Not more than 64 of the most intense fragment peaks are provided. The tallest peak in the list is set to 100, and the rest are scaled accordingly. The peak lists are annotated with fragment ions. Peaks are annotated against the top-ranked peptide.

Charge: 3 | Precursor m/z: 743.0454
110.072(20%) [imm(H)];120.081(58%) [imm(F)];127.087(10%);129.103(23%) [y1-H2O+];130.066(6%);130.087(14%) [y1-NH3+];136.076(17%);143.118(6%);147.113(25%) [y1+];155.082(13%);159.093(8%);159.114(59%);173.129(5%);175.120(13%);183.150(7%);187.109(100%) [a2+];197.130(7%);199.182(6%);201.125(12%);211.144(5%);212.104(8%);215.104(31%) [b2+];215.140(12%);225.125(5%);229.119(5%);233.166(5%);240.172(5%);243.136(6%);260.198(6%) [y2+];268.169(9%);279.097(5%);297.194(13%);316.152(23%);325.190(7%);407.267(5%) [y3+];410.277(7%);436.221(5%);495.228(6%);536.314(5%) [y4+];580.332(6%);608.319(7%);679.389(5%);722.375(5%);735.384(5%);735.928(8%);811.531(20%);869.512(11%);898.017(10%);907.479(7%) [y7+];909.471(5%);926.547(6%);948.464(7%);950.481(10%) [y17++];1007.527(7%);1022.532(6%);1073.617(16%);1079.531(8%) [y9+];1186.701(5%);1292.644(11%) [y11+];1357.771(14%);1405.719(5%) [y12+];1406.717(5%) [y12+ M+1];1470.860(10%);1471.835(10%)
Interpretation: DVLSGVNHINVGDLEEEFLK (confident)
Modifications: none
Calculated monoisotopic mass: 2226.1168 Da
Matched intensity: 42%
Bonds covered: 10 of 19
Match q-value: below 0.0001
Measured neutral mass: 2226.114 Da
Residues whose order the peaks leave open: D1-V2, S4-H8, N10-V11, G12-D13, L14-E16

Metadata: Digestion: trypsin. Fragmentation used: HCD.